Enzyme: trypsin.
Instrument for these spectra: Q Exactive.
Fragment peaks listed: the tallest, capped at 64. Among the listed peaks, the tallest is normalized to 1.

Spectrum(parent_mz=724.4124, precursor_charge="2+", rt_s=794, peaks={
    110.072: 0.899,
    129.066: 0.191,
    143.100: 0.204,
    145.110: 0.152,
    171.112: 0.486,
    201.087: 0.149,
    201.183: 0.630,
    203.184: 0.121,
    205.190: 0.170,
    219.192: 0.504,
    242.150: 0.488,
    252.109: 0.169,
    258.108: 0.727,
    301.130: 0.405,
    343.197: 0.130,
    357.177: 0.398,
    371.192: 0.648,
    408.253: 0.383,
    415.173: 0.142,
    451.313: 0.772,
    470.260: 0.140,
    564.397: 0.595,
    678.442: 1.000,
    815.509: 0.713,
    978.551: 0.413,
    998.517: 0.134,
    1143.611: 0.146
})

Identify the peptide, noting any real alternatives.
IGAEVYHNLK[iTRAQ8plex] (confidence 99%)

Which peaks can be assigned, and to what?
| m/z | ion |
|---|---|
| 451.313 | y(1) +K[iTRAQ8plex] |
| 564.397 | y(2) +L |
| 678.442 | y(3) +N |
| 815.509 | y(4) +H |
| 978.551 | y(5) +Y |
| 171.112 | b(2) +IG |
| 242.150 | b(3) +A |
| 371.192 | b(4) +E |
| 470.260 | b(5) +V |
| 343.197 | a(4) |
| 129.066 | internal GA |
| 201.087 | internal AE |
| 252.109 | internal HN |
| 258.108 | internal GAE |
| 301.130 | internal YH |
| 357.177 | internal GAEV |
| 415.173 | internal YHN |
| 110.072 | Imm-H |

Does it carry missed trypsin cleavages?
No, none.